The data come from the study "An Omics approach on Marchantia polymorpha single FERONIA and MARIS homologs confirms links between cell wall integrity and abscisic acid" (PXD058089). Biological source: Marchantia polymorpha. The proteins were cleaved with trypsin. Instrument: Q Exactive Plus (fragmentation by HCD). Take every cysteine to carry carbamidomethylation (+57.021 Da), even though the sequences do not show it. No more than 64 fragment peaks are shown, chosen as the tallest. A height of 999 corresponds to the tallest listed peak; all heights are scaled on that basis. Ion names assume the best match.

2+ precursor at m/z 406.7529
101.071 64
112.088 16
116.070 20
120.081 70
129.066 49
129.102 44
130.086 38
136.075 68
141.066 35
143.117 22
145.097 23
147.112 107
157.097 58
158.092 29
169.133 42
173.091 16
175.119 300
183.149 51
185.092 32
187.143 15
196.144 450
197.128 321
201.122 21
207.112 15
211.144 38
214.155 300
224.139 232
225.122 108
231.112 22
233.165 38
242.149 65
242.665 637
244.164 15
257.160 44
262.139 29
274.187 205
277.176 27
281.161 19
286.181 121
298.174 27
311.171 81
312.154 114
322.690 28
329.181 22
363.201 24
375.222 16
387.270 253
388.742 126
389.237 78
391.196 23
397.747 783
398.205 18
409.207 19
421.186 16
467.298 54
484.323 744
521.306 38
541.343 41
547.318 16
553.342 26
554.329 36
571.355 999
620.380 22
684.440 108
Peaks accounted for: 175.119 y1, 274.187 y2, 387.270 y3, 484.323 y4, 242.665 y4^2, 571.355 y5, 286.181 y5^2, 684.440 y6, 242.149 b2, 329.181 b3, 158.092 y1-NH3, 257.160 y2-NH3, 467.298 y4-NH3, 553.342 y5-H2O, 554.329 y5-NH3, 277.176 y5-H2O^2, 224.139 b2-H2O, 225.122 b2-NH3, 311.171 b3-H2O, 312.154 b3-NH3, 409.207 b4-NH3, 521.306 b5-H2O, 620.380 b6-H2O, 101.071 a1, 214.155 a2, 397.747 p-H2O^2, 157.097 SP-CO internal, 183.149 PL-CO internal, 185.092 SP internal, 201.122 LS internal, 211.144 PL internal, 298.174 LSP internal, 112.088 immonium R-NH3
Peptide matches:
1. QLSPLVR [confident]
Chemical formula: C36H65N11O10
Theoretical neutral mass: 811.4916 Da
Precursor error: -0.4 ppm
Intensity explained: 75%
Protein: glutathione transferase (AXG93_2646s1110, A0A176W4T0)
Protein positions: 9-15
Organism: Marchantia polymorpha
Precursor neutral mass: 811.491 Da
Stretches of unproven order: none